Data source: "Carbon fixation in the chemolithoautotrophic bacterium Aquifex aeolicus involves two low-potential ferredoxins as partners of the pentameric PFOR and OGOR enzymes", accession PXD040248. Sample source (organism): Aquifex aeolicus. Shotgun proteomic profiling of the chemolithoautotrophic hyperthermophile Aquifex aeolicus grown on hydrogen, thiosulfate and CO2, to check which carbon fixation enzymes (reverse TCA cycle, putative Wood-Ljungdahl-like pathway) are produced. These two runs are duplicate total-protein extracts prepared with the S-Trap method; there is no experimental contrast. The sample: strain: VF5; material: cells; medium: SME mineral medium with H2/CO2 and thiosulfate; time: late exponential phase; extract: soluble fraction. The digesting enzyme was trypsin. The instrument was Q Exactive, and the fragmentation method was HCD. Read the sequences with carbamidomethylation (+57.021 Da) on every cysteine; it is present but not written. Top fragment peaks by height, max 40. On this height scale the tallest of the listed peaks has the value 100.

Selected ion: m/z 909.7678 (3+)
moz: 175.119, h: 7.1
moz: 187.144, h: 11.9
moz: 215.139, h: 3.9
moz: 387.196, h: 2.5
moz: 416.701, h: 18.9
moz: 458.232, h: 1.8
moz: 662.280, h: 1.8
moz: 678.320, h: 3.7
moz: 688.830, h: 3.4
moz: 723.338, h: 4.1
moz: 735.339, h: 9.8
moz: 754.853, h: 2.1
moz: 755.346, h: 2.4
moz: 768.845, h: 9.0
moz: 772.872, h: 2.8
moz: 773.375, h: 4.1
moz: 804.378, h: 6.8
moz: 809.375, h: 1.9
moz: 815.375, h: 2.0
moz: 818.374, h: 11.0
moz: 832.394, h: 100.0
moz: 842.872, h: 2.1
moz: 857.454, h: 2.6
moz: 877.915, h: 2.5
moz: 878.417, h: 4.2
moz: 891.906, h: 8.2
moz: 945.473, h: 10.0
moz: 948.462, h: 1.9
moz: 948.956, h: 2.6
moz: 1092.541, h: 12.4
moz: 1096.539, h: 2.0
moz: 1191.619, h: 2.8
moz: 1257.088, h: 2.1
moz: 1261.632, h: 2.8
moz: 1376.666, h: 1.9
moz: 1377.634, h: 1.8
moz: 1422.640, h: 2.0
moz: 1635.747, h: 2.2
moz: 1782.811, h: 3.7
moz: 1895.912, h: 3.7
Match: TIKDVYHQEFDCVFIPGGYAPDR
Confidence in the match: confident
Modified residues: only the fixed ones
Molecular formula: C124H179N31O37S
Calculated monoisotopic mass: 2726.2799 Da
Mass error: +0.6 ppm
Explained intensity: 87%
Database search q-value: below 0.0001
Source protein: Protease I (pfpI, O66869)
Location: 54-76
Precursor neutral mass: 2726.282 Da
Fragment assignments: y1 at 175.119 | y3 at 387.196 | y4 at 458.232 | y6 at 678.320 | y7 at 735.339 | y8 at 832.394 | y8 2+ at 416.701 | y9 at 945.473 | y10 at 1092.541 | y11 at 1191.619 | y21 2+ at 1257.088 | b2 at 215.139 | b7 at 857.454 | b10 at 1261.632 | b11 at 1376.666 | b11 2+ at 688.830 | b12 2+ at 768.845 | b13 at 1635.747 | b13 2+ at 818.374 | b14 at 1782.811 | b14 2+ at 891.906 | b15 at 1895.912 | b15 2+ at 948.462 | y8-NH3 at 815.375 | b9-H2O at 1096.539 | b13-H2O 2+ at 809.375 | a2 at 187.144 | b15 2+ isotope at 948.956